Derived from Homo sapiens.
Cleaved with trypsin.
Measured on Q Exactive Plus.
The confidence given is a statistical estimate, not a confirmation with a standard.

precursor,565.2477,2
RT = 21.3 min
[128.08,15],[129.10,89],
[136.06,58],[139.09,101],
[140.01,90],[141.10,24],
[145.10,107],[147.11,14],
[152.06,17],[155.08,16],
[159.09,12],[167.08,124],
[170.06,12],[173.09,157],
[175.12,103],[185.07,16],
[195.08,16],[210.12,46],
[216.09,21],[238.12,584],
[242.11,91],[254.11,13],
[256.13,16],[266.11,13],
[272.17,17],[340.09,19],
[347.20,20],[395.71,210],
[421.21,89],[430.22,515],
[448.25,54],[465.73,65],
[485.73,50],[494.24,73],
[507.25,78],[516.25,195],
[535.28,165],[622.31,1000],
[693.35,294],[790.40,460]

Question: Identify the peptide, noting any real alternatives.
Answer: TAS[+79.9663]PASSTTAR, 0.99

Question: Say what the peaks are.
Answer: y6 622.31, internal-PAS-H2O 238.12, y9-H3PO4++ 430.22, y8 790.40, y7 693.35, y8++ 395.71, precursor-H3PO4++ 516.25, y5 535.28, b2 173.09, a2 145.10, y1 175.12, b3-H3PO4 242.11, y10-H3PO4++ 465.73, y4 448.25, y3 347.20, b3 340.09, b2-H2O 155.08, internal-PAS 256.13

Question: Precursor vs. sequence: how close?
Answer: m/z calculated: 565.2479. Resulting error: -0.3 ppm.

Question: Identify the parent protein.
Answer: PDZ and LIM domain protein 1 (PDLIM1, O00151), residues 128 to 138.